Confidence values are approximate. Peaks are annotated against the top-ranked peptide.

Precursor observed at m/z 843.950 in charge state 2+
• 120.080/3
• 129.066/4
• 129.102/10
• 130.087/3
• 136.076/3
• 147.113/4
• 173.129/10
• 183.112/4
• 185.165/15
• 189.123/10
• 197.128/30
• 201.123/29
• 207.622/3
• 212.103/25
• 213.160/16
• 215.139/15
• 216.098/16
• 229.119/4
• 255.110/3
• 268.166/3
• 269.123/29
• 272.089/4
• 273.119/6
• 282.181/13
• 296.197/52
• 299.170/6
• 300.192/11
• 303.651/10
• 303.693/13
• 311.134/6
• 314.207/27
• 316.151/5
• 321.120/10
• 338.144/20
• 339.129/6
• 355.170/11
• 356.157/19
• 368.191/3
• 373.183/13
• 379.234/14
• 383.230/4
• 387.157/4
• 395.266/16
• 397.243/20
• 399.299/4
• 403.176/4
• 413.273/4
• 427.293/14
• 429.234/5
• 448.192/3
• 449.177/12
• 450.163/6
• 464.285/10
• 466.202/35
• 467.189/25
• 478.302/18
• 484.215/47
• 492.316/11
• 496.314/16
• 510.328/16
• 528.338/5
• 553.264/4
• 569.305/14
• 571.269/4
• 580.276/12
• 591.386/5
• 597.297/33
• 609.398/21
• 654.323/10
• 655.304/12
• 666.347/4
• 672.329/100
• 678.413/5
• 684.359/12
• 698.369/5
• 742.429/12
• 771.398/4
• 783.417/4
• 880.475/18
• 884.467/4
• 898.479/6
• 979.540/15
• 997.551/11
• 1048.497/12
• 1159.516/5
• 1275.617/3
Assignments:
- 189.123: y2
- 197.128: b2-H2O
- 215.139: b2
- 255.110: internal GSQ-H2O
- 269.123: internal PNG
- 273.119: internal GSQ
- 296.197: b3-H2O
- 299.170: y3-H2O
- 314.207: b3
- 316.151: internal TVD
- 356.157: internal PNGS
- 368.191: internal VPNG
- 399.299: a4
- 413.273: internal VLTV
- 427.293: b4
- 429.234: internal LTVD
- 484.215: internal PNGSQ
- 510.328: b5-H2O
- 528.338: b5
- 597.297: internal PNGSQI
- 609.398: b6-H2O
- 654.323: y7-H2O
- 655.304: y7-NH3
- 672.329: y7
- 742.429: b7
- 771.398: y8
- 898.479: b9-H2O
- 997.551: b10-H2O
Proposed peptide: LTVLTVDSSVPNGSQIG
Probability correct: 99%
PTMs: none
Share of listed intensity explained: 46%
Bonds covered: 8 of 16
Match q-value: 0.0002
Taxon: Streptococcus mutans
Precursor neutral mass: 1685.885 Da
Order not fixed by the main ion series: L1-T2, V6-D7, P11-Q15, I16-G17

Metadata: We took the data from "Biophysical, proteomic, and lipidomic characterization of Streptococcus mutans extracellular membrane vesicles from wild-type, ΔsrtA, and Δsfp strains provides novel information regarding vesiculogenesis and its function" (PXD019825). The sample material stems from Streptococcus mutans serotype C. Recorded for this sample: material: cytoplasmic membrane; medium: Terleckyj defined medium; genotype: wild type. Cleaved with trypsin. The instrument in this experiment was Q Exactive HF.